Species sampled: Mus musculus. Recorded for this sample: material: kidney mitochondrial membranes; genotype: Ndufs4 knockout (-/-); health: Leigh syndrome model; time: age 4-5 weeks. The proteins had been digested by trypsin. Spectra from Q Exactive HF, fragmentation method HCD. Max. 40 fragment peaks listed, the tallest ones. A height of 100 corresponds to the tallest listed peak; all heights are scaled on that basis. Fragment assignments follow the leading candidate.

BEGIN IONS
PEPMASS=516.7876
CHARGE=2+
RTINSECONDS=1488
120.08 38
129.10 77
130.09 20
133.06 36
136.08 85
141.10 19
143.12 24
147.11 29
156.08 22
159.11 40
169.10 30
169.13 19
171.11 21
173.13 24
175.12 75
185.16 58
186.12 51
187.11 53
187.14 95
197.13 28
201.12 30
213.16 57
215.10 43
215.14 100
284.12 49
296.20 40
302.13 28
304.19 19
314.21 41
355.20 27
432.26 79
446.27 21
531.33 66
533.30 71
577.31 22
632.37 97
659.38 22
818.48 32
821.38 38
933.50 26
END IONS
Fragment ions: y1 +R (175.12), y4 +GTL (446.27), y5 +S (533.30), y6 +V (632.37), y8 +SV (818.48), y9 +D (933.50), b2 +VD (215.10), b3 +S (302.13), b3-18 (284.12), a2 (187.11)
Candidate: VDSVVSGTLR, probability 0.99
Modified residues: none
Elemental formula: C43H77N13O16
Precursor mass error: -0.5 ppm
Intensity explained: 28%
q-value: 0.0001
From protein: Delta-1-pyrroline-5-carboxylate dehydrogenase, mitochondrial (Aldh4a1, Q8CHT0)
Location: 328-337
Neutral mass: 1031.561 Da
Termini: one end was not made by the enzyme
Residues whose order the peaks leave open: G7-L9